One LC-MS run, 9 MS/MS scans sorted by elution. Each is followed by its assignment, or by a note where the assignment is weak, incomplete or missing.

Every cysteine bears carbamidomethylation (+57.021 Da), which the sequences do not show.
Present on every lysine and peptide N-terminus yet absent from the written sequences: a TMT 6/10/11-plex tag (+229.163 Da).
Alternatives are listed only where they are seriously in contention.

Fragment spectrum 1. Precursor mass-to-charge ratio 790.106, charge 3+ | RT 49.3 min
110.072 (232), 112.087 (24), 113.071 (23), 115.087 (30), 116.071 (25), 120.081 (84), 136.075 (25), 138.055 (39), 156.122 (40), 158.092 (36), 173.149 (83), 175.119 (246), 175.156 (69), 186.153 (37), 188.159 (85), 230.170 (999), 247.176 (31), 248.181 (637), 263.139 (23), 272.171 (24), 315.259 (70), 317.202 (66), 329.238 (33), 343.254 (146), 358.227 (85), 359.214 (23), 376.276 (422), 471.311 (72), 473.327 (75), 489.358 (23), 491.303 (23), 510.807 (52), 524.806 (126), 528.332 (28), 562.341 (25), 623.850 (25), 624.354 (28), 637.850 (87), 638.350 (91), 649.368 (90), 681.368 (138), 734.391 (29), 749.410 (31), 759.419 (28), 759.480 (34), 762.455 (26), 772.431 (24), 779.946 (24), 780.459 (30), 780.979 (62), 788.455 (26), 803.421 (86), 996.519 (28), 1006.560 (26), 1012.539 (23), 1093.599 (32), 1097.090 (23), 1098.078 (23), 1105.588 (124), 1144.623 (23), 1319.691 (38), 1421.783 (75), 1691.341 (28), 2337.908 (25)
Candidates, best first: {"SESASKPESPFLSADK with an M+1 precursor": "confident"}
Explained intensity: 44%
Source protein: Spectrin repeat containing, nuclear envelope 1b (syne1b, I3IW83)
Observed mass: 2367.296 Da (M+1 peak)
Annotated peaks:
376.276	y1
491.303	y2
562.341	y3
649.368	y4
762.455	y5
1006.560	y7
1093.599	y8
1319.691	y10
317.202	b1
524.806	b6^2+
637.850	b8^2+
681.368	b9^2+
803.421	b11^2+
996.519	b15^2+
120.081	imm F
230.170	cleaved tag
638.350	b8^2+ iso1

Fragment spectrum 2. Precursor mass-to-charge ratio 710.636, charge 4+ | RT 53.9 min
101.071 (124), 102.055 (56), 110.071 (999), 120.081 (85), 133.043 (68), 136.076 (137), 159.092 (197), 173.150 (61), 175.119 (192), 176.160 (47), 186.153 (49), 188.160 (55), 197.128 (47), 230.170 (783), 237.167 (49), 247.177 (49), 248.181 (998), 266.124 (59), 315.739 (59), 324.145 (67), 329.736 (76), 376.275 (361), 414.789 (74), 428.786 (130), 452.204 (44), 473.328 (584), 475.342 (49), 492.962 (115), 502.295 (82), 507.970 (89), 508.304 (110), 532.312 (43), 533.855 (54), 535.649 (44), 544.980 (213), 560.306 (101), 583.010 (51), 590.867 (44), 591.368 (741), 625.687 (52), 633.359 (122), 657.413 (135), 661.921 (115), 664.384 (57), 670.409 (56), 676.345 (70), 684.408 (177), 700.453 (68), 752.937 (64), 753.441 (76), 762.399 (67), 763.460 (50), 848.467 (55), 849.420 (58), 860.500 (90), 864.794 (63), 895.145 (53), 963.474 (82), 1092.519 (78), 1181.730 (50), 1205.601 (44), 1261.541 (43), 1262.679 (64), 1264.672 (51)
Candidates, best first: {"KAPTPLDWHQLENSECPK with an M+2 precursor": "confident"}
Explained intensity: 61%
Source protein: SUMO-activating enzyme subunit 2 (UBA2, A0A669EEJ5)
Observed mass: 2838.515 Da (M+2 peak)
Annotated peaks:
376.275	y1
473.328	y2
237.167	y2^2+
633.359	y3
762.399	y4
963.474	y6
1092.519	y7
1205.601	y8
329.736	b2^2+
428.786	b4^2+
533.855	b6^2+
1181.730	b7
591.368	b7^2+
684.408	b8^2+
752.937	b9^2+
502.295	b9^3+
544.980	b10^3+
625.687	b12^3+
266.124	int HQ
324.145	int WH
452.204	int WHQ
101.071	imm Q
102.055	imm E
110.071	imm H
133.043	imm C(cam)
159.092	imm W
230.170	cleaved tag
753.441	b9^2+ iso1

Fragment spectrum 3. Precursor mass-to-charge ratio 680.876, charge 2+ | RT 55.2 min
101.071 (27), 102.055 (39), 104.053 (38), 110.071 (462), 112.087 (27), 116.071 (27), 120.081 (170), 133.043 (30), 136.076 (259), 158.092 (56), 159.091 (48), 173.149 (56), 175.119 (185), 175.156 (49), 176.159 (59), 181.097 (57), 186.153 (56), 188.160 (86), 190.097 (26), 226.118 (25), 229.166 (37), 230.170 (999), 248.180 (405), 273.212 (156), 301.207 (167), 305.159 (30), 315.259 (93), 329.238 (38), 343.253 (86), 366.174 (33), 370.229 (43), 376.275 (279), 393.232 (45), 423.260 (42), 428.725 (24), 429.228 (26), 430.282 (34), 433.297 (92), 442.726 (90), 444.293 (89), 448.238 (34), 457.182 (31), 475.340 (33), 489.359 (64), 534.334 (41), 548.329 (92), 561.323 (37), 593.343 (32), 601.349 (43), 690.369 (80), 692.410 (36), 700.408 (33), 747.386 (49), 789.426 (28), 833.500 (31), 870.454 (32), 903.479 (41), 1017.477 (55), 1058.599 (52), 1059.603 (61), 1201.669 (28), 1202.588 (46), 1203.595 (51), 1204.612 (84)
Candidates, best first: {"ISYVSTSAFR with an M+1 precursor": "likely"}
Observed mass: 1359.737 Da (M+1 peak)
Annotated peaks:
175.119	y1
1017.477	y9
343.253	b1
430.282	b2
593.343	b3
692.410	b4
158.092	y1-NH3
305.159	y2-NH3
315.259	a1
112.087	imm R-NH3
120.081	imm F
136.076	imm Y
230.170	cleaved tag

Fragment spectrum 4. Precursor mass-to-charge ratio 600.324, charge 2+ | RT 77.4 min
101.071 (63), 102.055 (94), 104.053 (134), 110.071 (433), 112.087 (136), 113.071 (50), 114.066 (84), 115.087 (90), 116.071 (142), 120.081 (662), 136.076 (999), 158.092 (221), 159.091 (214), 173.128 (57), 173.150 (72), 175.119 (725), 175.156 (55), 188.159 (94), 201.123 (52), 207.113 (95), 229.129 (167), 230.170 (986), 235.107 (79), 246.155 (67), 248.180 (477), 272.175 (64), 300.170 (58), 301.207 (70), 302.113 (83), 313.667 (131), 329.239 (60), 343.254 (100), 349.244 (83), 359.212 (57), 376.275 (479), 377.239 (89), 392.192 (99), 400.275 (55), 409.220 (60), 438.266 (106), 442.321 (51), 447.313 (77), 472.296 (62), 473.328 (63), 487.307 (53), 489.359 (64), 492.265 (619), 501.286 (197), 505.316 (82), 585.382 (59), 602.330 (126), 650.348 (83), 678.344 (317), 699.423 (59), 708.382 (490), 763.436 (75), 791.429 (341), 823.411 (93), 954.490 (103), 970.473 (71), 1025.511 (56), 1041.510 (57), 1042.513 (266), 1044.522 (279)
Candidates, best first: {"FDWLYAR": "confident"}
Explained intensity: 60%
Source protein: Sorting nexin (SNX18, A0A669C273)
Observed mass: 1198.633 Da
Peptide ends: one end was not made by the enzyme
Annotated peaks:
175.119	y1
246.155	y2
409.220	y3
708.382	y5
823.411	y6
377.239	b1
492.265	b2
678.344	b3
791.429	b4
954.490	b5
158.092	y1-NH3
229.129	y2-NH3
392.192	y3-NH3
349.244	a1
650.348	a3
763.436	a4
207.113	int YA-CO
235.107	int YA
272.175	int WL-CO
300.170	int WL
302.113	int DW
112.087	imm R-NH3
120.081	imm F
136.076	imm Y
159.091	imm W
230.170	cleaved tag

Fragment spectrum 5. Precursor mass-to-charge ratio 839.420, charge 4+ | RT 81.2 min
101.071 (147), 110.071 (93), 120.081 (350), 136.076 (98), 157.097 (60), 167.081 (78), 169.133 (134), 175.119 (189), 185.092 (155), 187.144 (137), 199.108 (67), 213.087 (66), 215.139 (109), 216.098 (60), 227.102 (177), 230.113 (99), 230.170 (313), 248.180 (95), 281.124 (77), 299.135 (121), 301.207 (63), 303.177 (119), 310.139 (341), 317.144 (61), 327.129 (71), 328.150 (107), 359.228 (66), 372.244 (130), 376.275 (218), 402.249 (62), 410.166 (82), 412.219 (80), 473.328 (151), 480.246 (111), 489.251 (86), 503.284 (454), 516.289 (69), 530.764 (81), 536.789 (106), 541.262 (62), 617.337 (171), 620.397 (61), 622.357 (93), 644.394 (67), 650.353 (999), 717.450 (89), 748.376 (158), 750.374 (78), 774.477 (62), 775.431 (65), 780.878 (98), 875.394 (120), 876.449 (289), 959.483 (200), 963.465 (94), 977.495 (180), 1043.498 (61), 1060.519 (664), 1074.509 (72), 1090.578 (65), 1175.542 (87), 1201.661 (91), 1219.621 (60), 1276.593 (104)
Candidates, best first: {"AAMFPETLEGGTTILSTQTDPSQMTNVQR with an M+1 precursor": "confident"}
Explained intensity: 75%
Source protein: Junction plakoglobin a (JUP, I3KRC8)
Observed mass: 3353.651 Da (M+1 peak)
Annotated peaks:
175.119	y1
303.177	y2
402.249	y3
516.289	y4
617.337	y5
748.376	y6
963.465	y8
1060.519	y9
530.764	y9^2+
1175.542	y10
1276.593	y11
301.207	b1
372.244	b2
503.284	b3
650.353	b4
876.449	b6
977.495	b7
1090.578	b8
1219.621	b9
1043.498	y9-NH3
959.483	b7-H2O
622.357	a4
157.097	int PS-CO
167.081	int PS-H2O
185.092	int PS
187.144	int TL-CO
199.108	int PE-CO
213.087	int DP
215.139	int TL
216.098	int SQ
227.102	int PE
230.113	int TQ
299.135	int STQ-H2O
310.139	int PET-H2O
317.144	int STQ
328.150	int PET
101.071	imm Q
120.081	imm F
230.170	cleaved tag

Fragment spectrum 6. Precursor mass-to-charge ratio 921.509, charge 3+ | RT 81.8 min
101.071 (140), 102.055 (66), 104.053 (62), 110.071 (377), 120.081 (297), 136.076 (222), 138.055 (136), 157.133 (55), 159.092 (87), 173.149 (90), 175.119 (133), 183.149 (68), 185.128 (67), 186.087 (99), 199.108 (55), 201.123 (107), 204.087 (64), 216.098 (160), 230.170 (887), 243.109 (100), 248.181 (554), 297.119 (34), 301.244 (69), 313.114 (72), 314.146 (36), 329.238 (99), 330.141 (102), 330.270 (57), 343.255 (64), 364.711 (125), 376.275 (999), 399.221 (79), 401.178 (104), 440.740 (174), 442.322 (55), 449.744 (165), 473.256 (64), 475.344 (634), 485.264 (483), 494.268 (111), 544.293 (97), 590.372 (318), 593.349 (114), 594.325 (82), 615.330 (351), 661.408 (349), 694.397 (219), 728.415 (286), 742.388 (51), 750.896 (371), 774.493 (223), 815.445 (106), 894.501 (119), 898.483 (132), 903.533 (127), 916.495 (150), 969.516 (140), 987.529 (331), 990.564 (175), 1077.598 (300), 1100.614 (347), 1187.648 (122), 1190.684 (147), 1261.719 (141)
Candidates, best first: {"NEAALSTALSQNAALSSELADVK with an M+1 precursor": "confident"}
Explained intensity: 62%
Source protein: Lamin B2 (LMNB2, A0A669DUM8)
Observed mass: 2761.505 Da (M+1 peak)
Annotated peaks:
376.275	y1
475.344	y2
590.372	y3
661.408	y4
774.493	y5
903.533	y6
990.564	y7
1077.598	y8
1190.684	y9
1261.719	y10
473.256	b2
544.293	b3
615.330	b4
728.415	b5
815.445	b6
916.495	b7
987.529	b8
1100.614	b9
1187.648	b10
898.483	b7-H2O
969.516	b8-H2O
157.133	int AL-CO
185.128	int AL
186.087	int NA
201.123	int LS
216.098	int SQ
243.109	int QN
314.146	int QNA
330.141	int SQN
399.221	int LADV
401.178	int SQNA
101.071	imm Q
102.055	imm E
230.170	cleaved tag

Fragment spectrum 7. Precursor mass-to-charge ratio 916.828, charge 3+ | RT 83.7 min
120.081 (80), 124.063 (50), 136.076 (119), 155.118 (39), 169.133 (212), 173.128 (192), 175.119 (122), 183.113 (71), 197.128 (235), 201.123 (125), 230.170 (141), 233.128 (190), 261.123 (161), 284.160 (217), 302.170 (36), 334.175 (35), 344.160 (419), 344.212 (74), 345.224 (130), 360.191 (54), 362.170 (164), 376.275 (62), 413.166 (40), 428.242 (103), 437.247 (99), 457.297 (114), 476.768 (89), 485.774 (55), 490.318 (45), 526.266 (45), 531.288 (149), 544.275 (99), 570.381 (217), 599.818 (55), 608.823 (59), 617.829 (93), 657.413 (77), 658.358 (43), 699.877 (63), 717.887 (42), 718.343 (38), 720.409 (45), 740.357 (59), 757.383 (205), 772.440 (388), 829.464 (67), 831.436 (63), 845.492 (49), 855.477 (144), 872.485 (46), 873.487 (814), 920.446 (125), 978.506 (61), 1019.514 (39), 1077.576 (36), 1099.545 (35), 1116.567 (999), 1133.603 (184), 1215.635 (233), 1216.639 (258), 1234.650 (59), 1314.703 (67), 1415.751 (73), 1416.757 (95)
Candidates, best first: {"NLLSN[+0.9840]TPYTVTVVPVYPEGEGLR": "confident"}
Explained intensity: 82%
Source protein: Collagen alpha-1(XII) chain (col12a1b, A0A669BA85)
Observed mass: 2747.462 Da
Annotated peaks:
175.119	y1
345.224	y3
531.288	y5
757.383	y7
920.446	y8
1019.514	y9
1116.567	y10
1215.635	y11
1314.703	y12
1415.751	y13
344.212	b1
457.297	b2
570.381	b3
657.413	b4
772.440	b5
873.487	b6
1133.603	b8
1234.650	b9
740.357	y7-NH3
1099.545	y10-NH3
855.477	b6-H2O
1216.639	b9-H2O
1416.757	b11-H2O
845.492	a6
169.133	int VP-CO
173.128	int LS-CO
183.113	int LS-H2O
197.128	int VP
201.123	int LS
233.128	int PY-CO
261.123	int PY
284.160	int TVT-H2O
302.170	int TVT
344.160	int TPY-H2O
360.191	int PVY
362.170	int TPY
413.166	int PEGE
136.076	imm Y
230.170	cleaved tag

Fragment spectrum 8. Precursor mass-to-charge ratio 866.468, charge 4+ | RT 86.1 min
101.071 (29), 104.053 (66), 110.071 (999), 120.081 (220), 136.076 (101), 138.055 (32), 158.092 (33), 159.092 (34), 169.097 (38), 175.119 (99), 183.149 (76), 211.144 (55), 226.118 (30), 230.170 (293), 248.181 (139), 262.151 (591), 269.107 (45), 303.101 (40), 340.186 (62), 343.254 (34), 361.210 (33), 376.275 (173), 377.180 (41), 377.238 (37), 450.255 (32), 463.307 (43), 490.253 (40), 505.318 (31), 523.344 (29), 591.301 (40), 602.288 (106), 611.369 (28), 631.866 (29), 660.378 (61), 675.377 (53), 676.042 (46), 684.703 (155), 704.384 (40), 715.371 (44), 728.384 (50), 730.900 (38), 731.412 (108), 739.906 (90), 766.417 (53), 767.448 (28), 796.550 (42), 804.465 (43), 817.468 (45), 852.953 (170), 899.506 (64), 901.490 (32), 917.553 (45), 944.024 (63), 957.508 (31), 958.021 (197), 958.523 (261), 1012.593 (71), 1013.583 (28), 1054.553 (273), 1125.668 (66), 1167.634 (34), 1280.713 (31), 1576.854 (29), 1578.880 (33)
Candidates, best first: {"TITDAPALLHSEPEPIHMLIPLEIPGAN[+0.9840]SR": "confident"}
Explained intensity: 73%
Source protein: Complement component C9 (c9, I3JYR0)
Observed mass: 3461.843 Da
Annotated peaks:
175.119	y1
262.151	y2
377.180	y3
602.288	y6
715.371	y7
957.508	y9
1054.553	y10
1167.634	y11
1280.713	y12
660.378	b4
731.412	b5
899.506	b7
1012.593	b8
1125.668	b9
631.866	b10^2+
675.377	b11^2+
739.906	b12^2+
852.953	b14^2+
901.490	b15^2+
958.021	b16^2+
684.703	b17^3+
728.384	b18^3+
158.092	y1-NH3
730.900	b12-H2O^2+
169.097	int AP
183.149	int PI-CO
211.144	int PI
226.118	int PGA
269.107	int HM
340.186	int EPI
104.053	imm M
110.071	imm H
230.170	cleaved tag
958.523	b16^2+ iso1

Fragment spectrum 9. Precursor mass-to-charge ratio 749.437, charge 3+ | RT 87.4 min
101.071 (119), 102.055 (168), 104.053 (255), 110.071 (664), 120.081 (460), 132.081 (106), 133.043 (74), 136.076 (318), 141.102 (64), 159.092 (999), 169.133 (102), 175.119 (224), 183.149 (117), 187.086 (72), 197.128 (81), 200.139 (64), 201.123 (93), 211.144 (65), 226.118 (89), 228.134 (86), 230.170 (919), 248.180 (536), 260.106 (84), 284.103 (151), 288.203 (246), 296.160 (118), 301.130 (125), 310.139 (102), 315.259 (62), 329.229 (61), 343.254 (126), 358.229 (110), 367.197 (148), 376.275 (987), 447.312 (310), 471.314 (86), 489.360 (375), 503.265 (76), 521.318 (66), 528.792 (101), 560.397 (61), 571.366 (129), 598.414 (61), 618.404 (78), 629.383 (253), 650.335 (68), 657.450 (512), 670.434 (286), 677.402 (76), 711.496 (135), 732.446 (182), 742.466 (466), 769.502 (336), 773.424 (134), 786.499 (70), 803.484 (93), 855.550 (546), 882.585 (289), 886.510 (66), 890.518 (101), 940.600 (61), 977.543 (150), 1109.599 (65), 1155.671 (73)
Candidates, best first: {"QITGLLWNLSSANELK with an M+1 precursor": "confident"}
Explained intensity: 43%
Source protein: Plakophilin 1 (PKP1, I3K325)
Observed mass: 2245.289 Da (M+1 peak)
Annotated peaks:
376.275	y1
489.360	y2
618.404	y3
732.446	y4
803.484	y5
890.518	y6
977.543	y7
358.229	b1
471.314	b2
629.383	b4
742.466	b5
855.550	b6
1155.671	b8
101.071	imm Q
102.055	imm E
159.092	imm W
230.170	cleaved tag

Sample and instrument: Sample: Oreochromis niloticus niloticus. Sample conditions: fraction: 10. The protease here was trypsin. Instrument used: Q Exactive. Fragmentation used: HCD.